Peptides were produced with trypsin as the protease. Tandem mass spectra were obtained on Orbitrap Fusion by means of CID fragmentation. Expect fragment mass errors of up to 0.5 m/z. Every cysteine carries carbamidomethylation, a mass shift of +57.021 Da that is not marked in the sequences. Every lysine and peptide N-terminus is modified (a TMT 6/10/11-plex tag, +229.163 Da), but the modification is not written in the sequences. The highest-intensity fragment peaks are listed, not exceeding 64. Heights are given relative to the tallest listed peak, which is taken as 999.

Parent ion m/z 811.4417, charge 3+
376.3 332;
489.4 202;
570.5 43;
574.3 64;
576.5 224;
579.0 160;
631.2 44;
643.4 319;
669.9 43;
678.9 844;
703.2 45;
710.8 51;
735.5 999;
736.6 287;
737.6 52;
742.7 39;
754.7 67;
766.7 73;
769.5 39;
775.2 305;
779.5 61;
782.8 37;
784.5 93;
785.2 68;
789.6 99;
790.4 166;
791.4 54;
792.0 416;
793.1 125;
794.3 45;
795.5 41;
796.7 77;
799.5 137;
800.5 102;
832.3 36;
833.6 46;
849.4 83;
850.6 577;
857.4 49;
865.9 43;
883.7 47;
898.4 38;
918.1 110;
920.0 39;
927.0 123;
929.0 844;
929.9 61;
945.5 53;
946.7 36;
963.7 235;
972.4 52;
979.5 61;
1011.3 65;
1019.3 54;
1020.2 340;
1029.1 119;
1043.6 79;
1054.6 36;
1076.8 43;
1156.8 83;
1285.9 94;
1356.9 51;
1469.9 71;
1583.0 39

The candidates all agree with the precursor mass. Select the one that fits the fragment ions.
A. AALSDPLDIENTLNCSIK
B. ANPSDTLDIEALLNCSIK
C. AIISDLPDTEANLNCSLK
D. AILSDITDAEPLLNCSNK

ANPSDTLDIEALLNCSIK (B). Match counts for b and y ions: 10 for A, 14 for B, 11 for C and 3 for D.

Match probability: 0.99
Annotation: 376.3 is y(1), 489.4 is y(2), 576.5 is y(3), 579.0 is b(9)²⁺, 643.4 is b(10)²⁺, 669.9 is b(11)-H2O²⁺, 678.9 is b(11)²⁺, 735.5 is b(12)²⁺, 736.6 is y(4), 737.6 is y(4) 13C, 792.0 is b(13)²⁺, 833.6 is y(5)-NH3, 849.4 is b(14)²⁺, 850.6 is y(5), 929.0 is b(15)²⁺, 963.7 is y(6), 1020.2 is b(17)-H2O²⁺, 1029.1 is b(17)²⁺, 1043.6 is b(8), 1076.8 is y(7), 1156.8 is b(9), 1285.9 is b(10), 1356.9 is b(11), 1469.9 is b(12), 1583.0 is b(13)